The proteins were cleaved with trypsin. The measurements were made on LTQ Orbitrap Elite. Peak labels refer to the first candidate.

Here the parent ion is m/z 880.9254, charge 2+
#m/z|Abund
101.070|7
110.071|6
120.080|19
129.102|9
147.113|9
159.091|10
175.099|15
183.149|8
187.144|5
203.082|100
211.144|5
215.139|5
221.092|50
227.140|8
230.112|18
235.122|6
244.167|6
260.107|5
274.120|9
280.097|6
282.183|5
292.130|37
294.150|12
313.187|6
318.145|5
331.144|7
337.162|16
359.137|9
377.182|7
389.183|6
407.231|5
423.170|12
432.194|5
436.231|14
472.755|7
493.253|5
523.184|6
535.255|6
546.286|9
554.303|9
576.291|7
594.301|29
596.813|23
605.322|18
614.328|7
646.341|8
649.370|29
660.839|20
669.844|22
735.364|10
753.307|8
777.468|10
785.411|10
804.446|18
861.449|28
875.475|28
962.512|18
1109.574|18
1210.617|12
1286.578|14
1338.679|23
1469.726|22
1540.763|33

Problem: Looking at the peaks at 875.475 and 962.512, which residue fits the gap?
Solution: The two peaks differ by 87.037; this matches serine (S), residue mass 87.032.

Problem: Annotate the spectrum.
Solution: 221.092 y1 +W[+15.9949]; 292.130 y2 +A; 423.170 y3 +M; 337.162 b3 +AQH; 436.231 b4 +V; 493.253 b5 +G; 594.301 b6 +T; 875.475 b9 +PIA; 962.512 b10 +S; 1109.574 b11 +F; 1210.617 b12 +T; 1338.679 b13 +Q; 669.844 b13++; 1469.726 b14 +M; 735.364 b14++; 1540.763 b15 +A; 203.082 y1-H2O; 274.120 y2-H2O; 576.291 b6-H2O; 472.755 b10-H2O++; 546.286 b11-H2O++; 596.813 b12-H2O++; 660.839 b13-H2O++; 183.149 int PI-CO; 211.144 int PI; 230.112 int TQ; 260.107 int QM; 282.183 int PIA; 331.144 int QMA; 377.182 int FTQ; 432.194 int TQMA; 101.070 immonium Q; 110.071 immonium H; 120.080 immonium F; 159.091 immonium W

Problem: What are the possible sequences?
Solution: AQHVGTPIASFTQMAW[+15.9949]
Est. probability: 0.99